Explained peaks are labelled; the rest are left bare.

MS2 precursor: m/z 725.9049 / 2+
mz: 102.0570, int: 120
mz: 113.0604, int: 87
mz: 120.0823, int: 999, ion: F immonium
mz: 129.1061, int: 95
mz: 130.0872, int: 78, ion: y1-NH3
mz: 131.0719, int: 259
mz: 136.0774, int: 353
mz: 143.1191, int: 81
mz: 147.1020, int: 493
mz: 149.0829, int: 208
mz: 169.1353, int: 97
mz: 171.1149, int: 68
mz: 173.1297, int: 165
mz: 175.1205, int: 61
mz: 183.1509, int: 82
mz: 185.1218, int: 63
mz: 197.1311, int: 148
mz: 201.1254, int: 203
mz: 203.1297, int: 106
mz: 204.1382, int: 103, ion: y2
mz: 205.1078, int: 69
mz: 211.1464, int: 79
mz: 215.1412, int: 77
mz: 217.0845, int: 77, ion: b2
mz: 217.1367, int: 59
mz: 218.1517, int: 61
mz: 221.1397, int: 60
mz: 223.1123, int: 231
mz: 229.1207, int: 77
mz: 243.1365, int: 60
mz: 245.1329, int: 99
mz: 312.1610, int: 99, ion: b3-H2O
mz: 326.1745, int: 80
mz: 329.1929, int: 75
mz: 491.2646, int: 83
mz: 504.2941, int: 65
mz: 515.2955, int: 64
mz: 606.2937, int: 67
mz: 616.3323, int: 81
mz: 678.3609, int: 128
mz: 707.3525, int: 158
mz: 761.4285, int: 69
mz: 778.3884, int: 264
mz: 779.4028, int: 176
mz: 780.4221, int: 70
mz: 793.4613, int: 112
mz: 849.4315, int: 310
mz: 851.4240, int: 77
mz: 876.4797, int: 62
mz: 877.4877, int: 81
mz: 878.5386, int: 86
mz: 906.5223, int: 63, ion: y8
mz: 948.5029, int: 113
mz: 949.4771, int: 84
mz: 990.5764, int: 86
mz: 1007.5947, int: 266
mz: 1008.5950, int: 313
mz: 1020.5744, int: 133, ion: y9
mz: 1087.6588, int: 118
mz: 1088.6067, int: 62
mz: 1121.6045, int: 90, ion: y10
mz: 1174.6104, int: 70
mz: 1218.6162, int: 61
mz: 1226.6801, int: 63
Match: DTLTNLESLFLGK - 70%
Measured neutral mass: 1449.795 Da

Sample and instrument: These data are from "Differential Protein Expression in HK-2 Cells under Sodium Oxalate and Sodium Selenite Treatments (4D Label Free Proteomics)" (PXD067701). The biological material was derived from Homo sapiens. Cleaved with trypsin. The instrument in this experiment was Q Exactive; ions were fragmented by HCD.